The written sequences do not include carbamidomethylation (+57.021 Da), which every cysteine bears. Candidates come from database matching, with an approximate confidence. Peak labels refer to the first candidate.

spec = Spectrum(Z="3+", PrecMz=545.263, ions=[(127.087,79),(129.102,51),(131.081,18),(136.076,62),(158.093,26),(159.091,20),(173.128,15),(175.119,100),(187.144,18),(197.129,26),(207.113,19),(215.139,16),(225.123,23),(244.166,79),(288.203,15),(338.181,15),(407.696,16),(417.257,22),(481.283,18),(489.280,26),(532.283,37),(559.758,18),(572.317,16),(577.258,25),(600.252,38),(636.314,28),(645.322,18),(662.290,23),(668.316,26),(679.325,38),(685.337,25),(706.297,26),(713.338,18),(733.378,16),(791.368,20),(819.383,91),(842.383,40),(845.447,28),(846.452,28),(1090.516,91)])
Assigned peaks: 136.076 Imm-Y | 158.093 y1-NH3 | 175.119 y1 | 417.257 y3 | 532.283 y4 | 600.252 b5 | 662.290 y5-NH3 | 679.325 y5 | 685.337 a6 | 713.338 b6 | 842.383 b7
Candidate: YGHNQLEIM(ox)DAK(carb)R
Reliability: good
Also possible: nothing close
Modifications: oxidation on M9 and carbamylation on K12 | Formula: C68H108N22O23S | Monoisotopic mass: 1632.7678 Da | Explained intensity: 33% | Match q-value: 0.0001 | Measured neutral mass: 1632.767 Da

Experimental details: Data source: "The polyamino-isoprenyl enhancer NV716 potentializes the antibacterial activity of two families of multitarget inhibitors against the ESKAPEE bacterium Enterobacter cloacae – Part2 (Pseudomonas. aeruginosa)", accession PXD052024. Organism: Pseudomonas aeruginosa BWHPSA046. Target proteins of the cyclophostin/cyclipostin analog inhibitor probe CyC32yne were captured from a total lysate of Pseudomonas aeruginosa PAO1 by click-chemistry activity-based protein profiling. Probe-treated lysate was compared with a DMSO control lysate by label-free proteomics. Conditions of this sample: strain: PAO1; material: total cell lysate; extract: streptavidin enrichment of desthiobiotin-clicked proteins. The digest was prepared with trypsin. Tandem mass spectra were obtained on Q Exactive Plus. Processing: isotope clusters collapsed and converted to charge 1; other peaks left as measured.